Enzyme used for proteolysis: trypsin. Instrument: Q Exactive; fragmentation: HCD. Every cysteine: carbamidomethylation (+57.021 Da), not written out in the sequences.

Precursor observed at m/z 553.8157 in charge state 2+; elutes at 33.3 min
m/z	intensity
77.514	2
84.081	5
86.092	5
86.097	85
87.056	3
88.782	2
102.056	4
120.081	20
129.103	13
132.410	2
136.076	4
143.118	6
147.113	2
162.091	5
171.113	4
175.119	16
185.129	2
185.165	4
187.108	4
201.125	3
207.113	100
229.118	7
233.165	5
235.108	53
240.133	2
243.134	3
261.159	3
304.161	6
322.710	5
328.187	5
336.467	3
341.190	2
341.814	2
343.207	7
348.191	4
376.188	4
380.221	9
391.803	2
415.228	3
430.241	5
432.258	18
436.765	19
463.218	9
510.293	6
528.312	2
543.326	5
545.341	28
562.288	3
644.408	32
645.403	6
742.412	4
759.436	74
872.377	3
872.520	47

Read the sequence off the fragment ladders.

At charge 2+, a precursor m/z of 553.8157 gives a neutral mass of 1105.617 Da.

y-ion series, C-terminus onward, starting at 19.018 (water plus a proton):
y1 175.119: +156.101 = R
y2 304.161: +129.042 = E
y3 432.258: +128.097 = K
y4 545.341: +113.083 = L/I
y5 644.408: +99.067 = V
y6 759.436: +115.028 = D
y7 872.520: +113.084 = L/I
Going from the last y ion to the whole peptide (MH+): 234.10 = a gap that may be A + Y, or F + S, or H + P (this step gives no order)

Starting from a proton (1.007), the b series reads from the N-terminus:
b2 235.108: +234.101 = a gap that may be A + Y, or F + S, or H + P (this step gives no order)
b3 348.191: +113.083 = L/I
b4 463.218: +115.027 = D
b5 562.288: +99.070 = V

Reading, N- to C-terminus: {234.101}LDVLKER (unresolved stretches are given as masses). Read L as L or I.

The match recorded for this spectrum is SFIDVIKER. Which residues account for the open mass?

234.101 Da is SF, whose residues add up to 234.100.
The whole peptide comes to 1105.613 Da, against 1105.617 measured.

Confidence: 0.99
Fragment ions: imm K-NH3 at 84.081 | imm L/I at 86.097 | imm E at 102.056 | imm F at 120.081 | y1+ at 175.119 | internal ID-CO at 201.125 | a2+ at 207.113 | internal ID at 229.118 | internal FI-CO at 233.165 | b2+ at 235.108 | internal FI at 261.159 | y2+ at 304.161 | y5++ at 322.710 | internal IDV at 328.187 | b3+ at 348.191 | internal FID at 376.188 | y6++ at 380.221 | y3-NH3+ at 415.228 | y3+ at 432.258 | y7++ at 436.765 | b4+ at 463.218 | y8++ at 510.293 | y4-NH3+ at 528.312 | y4+ at 545.341 | b5+ at 562.288 | y5+ at 644.408 | y6-NH3+ at 742.412 | y6+ at 759.436 | y7+ at 872.520